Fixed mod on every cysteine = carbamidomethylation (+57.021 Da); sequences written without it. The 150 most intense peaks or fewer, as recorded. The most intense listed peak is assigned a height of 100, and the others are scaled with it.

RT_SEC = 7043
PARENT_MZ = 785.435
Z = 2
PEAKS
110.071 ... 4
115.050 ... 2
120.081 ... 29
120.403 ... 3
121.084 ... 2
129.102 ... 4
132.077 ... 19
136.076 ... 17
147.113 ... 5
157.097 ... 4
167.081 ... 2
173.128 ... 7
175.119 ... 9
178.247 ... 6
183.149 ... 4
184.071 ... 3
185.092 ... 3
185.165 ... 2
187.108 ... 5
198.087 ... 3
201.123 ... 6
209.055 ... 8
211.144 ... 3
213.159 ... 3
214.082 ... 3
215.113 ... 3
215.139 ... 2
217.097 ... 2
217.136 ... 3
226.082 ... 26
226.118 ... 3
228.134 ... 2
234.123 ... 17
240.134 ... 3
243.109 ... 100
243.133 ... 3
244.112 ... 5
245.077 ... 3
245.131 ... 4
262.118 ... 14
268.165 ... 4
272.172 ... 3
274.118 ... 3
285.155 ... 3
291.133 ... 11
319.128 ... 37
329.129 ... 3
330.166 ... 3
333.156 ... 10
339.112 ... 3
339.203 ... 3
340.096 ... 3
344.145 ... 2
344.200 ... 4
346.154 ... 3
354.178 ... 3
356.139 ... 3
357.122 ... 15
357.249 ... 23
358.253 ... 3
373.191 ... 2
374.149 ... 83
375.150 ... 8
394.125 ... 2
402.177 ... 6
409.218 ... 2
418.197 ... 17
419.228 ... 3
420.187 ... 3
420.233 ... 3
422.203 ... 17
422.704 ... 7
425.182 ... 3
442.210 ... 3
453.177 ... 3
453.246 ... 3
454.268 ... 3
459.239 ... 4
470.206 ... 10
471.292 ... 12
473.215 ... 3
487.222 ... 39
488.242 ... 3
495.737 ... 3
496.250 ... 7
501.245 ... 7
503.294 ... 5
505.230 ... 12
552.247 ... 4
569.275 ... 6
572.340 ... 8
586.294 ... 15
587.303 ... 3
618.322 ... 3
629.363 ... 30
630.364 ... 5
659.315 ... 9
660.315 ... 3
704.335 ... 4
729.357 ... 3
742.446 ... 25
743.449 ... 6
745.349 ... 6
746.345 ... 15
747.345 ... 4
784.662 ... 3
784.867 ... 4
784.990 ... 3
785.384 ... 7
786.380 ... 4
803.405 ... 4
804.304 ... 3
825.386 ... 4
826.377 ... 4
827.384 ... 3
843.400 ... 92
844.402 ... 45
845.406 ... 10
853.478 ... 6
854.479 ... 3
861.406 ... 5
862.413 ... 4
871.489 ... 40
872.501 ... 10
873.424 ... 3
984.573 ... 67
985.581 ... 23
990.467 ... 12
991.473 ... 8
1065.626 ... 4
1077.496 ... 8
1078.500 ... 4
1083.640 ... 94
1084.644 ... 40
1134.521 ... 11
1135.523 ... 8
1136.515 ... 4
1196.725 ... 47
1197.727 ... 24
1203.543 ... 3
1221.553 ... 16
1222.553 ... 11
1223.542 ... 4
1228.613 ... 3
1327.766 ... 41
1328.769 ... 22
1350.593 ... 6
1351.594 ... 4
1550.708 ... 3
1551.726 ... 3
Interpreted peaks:
y1-18 129.102
y1 147.113
int. PL-28 183.149
int. IV-28 185.165
int. PL 211.144
int. IV 213.159
a2 215.113
int. IE-28 215.139
int. MI-28 217.136
b2-17 226.082
b2 243.109
int. IE 243.133
b2+i 244.112
int. MI 245.131
int. MIV 344.200
a3 346.154
b3-18 356.139
b3-17 357.122
y3 357.249
y3+i 358.253
int. QMI 373.191
b3 374.149
b3+i 375.150
y4-17 454.268
b4-17 470.206
y4 471.292
b5-17 569.275
y5 572.340
y6 629.363
y6+i 630.364
y7 742.446
y7+i 743.449
y8-18 853.478
y8-18+i 854.479
y8 871.489
y9 984.573
y9+i 985.581
y10-18 1065.626
y10 1083.640
y10+i 1084.644
y11 1196.725
y11+i 1197.727
y12 1327.766
y12+i 1328.769
Putative peptide: NQMIVIELGTNPLK
Estimated confidence: 0.99
Alternatives: none
PTMs: none
Share of listed intensity explained: 51%
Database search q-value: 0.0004
Protein match: Decorin (DCN, P07585)
Termini: one end was not made by the enzyme

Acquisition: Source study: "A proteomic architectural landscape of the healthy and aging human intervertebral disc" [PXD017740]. Source species: Homo sapiens. Sample details: material: intervertebral disc; extract: 4M guanidine hydrochloride extract, tryptic peptides; fraction: high pH reversed-phase fraction 2. Digested with trypsin. Fragmentation by HCD; spectra measured on Orbitrap Fusion Lumos.